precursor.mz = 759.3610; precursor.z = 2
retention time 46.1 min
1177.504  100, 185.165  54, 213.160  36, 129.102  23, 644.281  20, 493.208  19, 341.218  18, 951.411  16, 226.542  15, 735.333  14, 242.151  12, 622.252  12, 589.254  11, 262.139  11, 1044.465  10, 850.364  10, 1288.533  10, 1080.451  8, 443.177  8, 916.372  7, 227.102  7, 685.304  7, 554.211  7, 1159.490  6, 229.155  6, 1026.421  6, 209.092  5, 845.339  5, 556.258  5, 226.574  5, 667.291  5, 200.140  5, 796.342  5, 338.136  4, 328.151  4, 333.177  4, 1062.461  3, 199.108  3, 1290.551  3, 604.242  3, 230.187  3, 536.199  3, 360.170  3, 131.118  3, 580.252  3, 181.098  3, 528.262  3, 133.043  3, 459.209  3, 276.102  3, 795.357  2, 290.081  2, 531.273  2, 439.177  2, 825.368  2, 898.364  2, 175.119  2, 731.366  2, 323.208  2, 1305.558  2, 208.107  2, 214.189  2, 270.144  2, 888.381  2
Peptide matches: {"VLQPETDLEC[+57.0215]AKD": "confident"}
Chemical formula: C63H104N16O25S; Calculated mass: 1516.7079 Da; Precursor error: -0.3 ppm; Matched intensity: 75%; Backbone bonds with an ion: 10 of 12; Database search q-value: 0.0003; From protein: Ferredoxin (CBS1_07995, A0ABX5QT23); Residues: 34-46; Organism: Fervidobacterium changbaicum; Observed mass: 1516.707 Da; Termini: one end was not made by the enzyme; Residues the ladder does not order: V1-L2, K12-D13
Identified fragments:
- 1177.504: y10
- 185.165: a2
- 213.160: b2
- 644.281: y11-18^2
- 493.208: y4
- 341.218: b3
- 951.411: y8
- 735.333: y6
- 242.151: int LQ
- 622.252: y5
- 589.254: y10^2
- 262.139: y2
- 850.364: y7
- 1288.533: y11-17
- 1080.451: y9
- 443.177: int PETD
- 227.102: int PE
- 685.304: int PETDLE
- 1159.490: y10-18
- 209.092: int PE-18
- 556.258: int PETDL
- 200.140: int AK
- 328.151: int PET
- 333.177: y3
- 199.108: int PE-28
- 604.242: y5-18
- 360.170: int C[+57.0215]AK
- 580.252: y10-18^2
- 133.043: imm. C(cam)
- 459.209: int ETDL
- 290.081: int EC[+57.0215]
- 323.208: b3-18
- 1305.558: y11

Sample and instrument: Species: Fervidobacterium changbaicum. Recorded for this sample: strain: CBS-1; genome: CP026721. Protein digestion was performed with trypsin. Instrument for these spectra: Orbitrap Exploris 480.